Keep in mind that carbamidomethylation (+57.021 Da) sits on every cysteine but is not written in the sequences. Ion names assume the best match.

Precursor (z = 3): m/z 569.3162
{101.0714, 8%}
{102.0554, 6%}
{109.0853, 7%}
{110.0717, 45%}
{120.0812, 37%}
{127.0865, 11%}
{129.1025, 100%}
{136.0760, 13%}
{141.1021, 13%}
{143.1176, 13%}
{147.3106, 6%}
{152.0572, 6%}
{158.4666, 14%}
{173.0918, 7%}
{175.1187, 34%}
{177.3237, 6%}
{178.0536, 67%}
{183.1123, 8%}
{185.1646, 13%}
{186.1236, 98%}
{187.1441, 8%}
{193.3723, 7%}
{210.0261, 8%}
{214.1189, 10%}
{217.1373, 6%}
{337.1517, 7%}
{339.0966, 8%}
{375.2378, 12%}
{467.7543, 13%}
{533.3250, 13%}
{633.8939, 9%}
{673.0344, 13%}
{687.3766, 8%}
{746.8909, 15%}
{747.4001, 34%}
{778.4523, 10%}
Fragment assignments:
y1 +R	175.1187
y3 +SL	375.2378
b3^2 +TRI	186.1236
Imm-F	120.0812
Top candidate: TRIVFNANDKATSLR
Certainty: 60%
Other candidates: something unlisted, 40%
Precursor neutral mass: 1704.927 Da

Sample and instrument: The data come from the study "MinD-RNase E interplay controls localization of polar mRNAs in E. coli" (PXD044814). Taxon: Escherichia coli. Sample conditions: strain: chi1488 (minicell-producing); material: minicells (cell poles); extract: anti-GFP pull-down of MS2-GFP-bound RNA, on-bead tryptic digest. Proteins were digested with trypsin. Data were collected on Q Exactive Plus. Fragment m/z values are singly charged equivalents where a charge could be assigned, and as recorded otherwise.